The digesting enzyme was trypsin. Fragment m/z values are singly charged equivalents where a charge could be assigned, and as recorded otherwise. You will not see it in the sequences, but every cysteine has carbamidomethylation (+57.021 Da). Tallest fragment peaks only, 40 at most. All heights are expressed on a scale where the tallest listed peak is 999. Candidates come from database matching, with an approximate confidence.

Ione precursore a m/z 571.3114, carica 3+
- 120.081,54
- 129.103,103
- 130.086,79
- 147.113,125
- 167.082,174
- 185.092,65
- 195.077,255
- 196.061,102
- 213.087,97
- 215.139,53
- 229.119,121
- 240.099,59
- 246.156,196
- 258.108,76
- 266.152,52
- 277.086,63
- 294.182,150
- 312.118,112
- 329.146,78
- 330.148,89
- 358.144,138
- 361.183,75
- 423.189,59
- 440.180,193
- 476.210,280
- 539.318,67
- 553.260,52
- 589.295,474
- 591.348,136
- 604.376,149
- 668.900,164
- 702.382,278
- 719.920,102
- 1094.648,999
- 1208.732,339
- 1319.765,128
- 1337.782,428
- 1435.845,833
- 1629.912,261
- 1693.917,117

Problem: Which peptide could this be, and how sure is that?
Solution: EM[Oxidation]VELPLRHPSLFK (prob. 0.99)

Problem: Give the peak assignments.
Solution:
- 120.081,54 immonium F
- 129.103,103 y1-H2O
- 130.086,79 y1-NH3
- 147.113,125 y1
- 167.082,174 internal-PS-H2O
- 185.092,65 internal-PS
- 195.077,255 n/a
- 196.061,102 n/a
- 213.087,97 b2-CH4SO
- 215.139,53 n/a
- 229.119,121 internal-VE
- 240.099,59 n/a
- 246.156,196 n/a
- 258.108,76 n/a
- 266.152,52 n/a
- 277.086,63 b2
- 294.182,150 y2
- 312.118,112 n/a
- 329.146,78 n/a
- 330.148,89 n/a
- 358.144,138 b3-H2O
- 361.183,75 n/a
- 423.189,59 n/a
- 440.180,193 n/a
- 476.210,280 n/a
- 539.318,67 y9-NH3^2
- 553.260,52 n/a
- 589.295,474 n/a
- 591.348,136 y5
- 604.376,149 y10^2
- 668.900,164 y11^2
- 702.382,278 n/a
- 719.920,102 n/a
- 1094.648,999 y9
- 1208.732,339 n/a
- 1319.765,128 n/a
- 1337.782,428 n/a
- 1435.845,833 y12
- 1629.912,261 n/a
- 1693.917,117 n/a

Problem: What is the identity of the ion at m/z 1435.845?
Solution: That's y12 at m/z 1435.845, in other words the last 12 residues (VELPLRHPSLFK), charge 1+.

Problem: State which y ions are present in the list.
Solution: y1, y2, y5, y9, y10, y11 and y12.